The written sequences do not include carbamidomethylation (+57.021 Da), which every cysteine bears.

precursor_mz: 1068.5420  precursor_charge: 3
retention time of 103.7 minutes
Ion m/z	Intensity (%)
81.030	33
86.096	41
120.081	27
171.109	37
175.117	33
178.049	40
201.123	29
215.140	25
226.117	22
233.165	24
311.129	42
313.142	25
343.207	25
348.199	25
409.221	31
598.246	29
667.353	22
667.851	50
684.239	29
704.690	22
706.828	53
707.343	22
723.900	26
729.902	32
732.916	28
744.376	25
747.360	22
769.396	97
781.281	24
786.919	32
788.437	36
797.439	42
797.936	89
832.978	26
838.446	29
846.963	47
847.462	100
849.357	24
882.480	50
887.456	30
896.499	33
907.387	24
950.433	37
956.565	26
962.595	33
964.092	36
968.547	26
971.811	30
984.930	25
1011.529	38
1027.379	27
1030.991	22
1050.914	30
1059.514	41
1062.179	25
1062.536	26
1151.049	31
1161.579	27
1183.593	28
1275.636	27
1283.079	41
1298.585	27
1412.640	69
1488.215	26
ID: LFSPLLERPTNPVEVVNDGDELGGFVAYR (fairly confident)
PTMs: none | Formula: C145H223N37O45 | Matched intensity: 39% | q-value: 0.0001 | Source protein: MBL fold metallo-hydrolase (gloB, I3R3E3) | Protein's organism: Haloferax mediterranei | Precursor neutral mass: 3202.604 Da
Assignments: 769.396 = y7, 1412.640 = y13, 706.828 = y13 2+, 882.480 = y8, 846.963 = b15 2+, 797.439 = b14 2+, 86.096 = immonium L/I, 1011.529 = y9, 788.437 = b14-H2O 2+, 896.499 = b16 2+, 175.117 = y1, 409.221 = y3, 838.446 = b15-NH3 2+, 1183.593 = y11, 732.916 = b13 2+, 1298.585 = y12, 1161.579 = b21 2+, 120.081 = immonium F, 1062.536 = precursor-H2O 3+, 956.565 = b8, 723.900 = b13-H2O 2+, 233.165 = a2, 747.360 = y14-H2O 2+

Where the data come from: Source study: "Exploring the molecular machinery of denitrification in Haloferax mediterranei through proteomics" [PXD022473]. The specimen is from Haloferax mediterranei ATCC 33500. Experimental condition: strain: R-4 (ATCC 33500); material: membrane fraction (detergent micelles); genotype: wild type; treatment: anaerobic with 50 mM nitrate (denitrifying); time: 6 days anaerobic incubation; medium: 20% salt water with 0.5% yeast extract; extract: Triton X-100 solubilised membrane proteins; method: reversed-phase peptide LC, positive ESI QTOF, Auto MS/MS. The peptides result from digestion with trypsin. Fragmentation was carried out by CID.